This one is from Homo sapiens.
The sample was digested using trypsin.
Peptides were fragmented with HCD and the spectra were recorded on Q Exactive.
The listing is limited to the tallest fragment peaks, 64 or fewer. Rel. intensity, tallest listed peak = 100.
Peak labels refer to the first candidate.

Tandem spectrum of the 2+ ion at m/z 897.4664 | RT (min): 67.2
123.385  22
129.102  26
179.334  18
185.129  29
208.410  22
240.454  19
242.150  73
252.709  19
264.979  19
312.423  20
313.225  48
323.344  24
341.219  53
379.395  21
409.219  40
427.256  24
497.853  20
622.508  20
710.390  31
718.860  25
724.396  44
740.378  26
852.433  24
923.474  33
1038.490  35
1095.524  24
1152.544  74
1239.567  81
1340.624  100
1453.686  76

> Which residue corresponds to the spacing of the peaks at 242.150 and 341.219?
A difference of 99.069 is observed; it matches valine (V), residue mass 99.068.

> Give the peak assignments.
{"b2": 185.129, "b3": 242.150, "b4": 341.219, "y15-NH3++": 718.860, "y7": 724.396, "y8": 852.433, "y9": 923.474, "y10": 1038.490, "y11": 1095.524, "y12": 1152.544, "y13": 1239.567, "y14": 1340.624, "y15": 1453.686}

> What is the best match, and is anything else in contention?
AIGVLTSGGDAQGMNAAVR(+6.02)
ID confidence: 0.99

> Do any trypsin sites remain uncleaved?
None were missed.

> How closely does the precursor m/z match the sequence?
Using the theoretical m/z of 897.4671, one obtains an error of -0.8 ppm.